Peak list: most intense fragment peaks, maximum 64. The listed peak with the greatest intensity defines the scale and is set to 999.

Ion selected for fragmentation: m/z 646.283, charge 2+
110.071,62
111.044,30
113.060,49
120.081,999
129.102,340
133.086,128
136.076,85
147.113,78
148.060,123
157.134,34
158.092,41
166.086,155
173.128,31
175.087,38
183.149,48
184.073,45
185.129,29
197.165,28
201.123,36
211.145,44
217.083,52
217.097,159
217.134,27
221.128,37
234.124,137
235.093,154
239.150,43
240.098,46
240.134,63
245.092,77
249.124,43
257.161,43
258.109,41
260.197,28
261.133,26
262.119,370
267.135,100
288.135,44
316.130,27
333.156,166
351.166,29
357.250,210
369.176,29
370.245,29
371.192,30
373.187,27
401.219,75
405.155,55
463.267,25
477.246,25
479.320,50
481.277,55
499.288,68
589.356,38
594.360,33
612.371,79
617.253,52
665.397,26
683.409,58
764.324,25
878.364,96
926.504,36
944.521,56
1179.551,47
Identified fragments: y1 +F (166.086) | y2 +T (267.135) | b2 +NF (262.119) | b4 +KS (477.246) | b8 (878.364) | y2-H2O (249.124) | b2-NH3 (245.092) | b3-NH3 (373.187) | a2 (234.124) | imm. F (120.081)
Ranking:
- NFKSNDGDFTF | secure
PTMs: none
Formula: C58H78N14O20
Calculated mass: 1290.5517 Da
Explained intensity: 38%
Protein: E3 SUMO-protein ligase RanBP2 (RANBP2, P49792)
Protein positions: 1036-1046
Species: Homo sapiens
Order not fixed by the main ion series: N1-F2, K3-S4, N5-D8

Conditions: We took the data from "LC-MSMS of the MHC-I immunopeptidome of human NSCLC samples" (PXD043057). Organism(s): Homo sapiens. Sample details: material: lung tumor tissue; clinical group: non-small cell lung carcinoma; extract: MHC class I immunoprecipitation (W6/32), eluted peptides. Measurement was carried out with no protease digestion. Measured on orbitrap.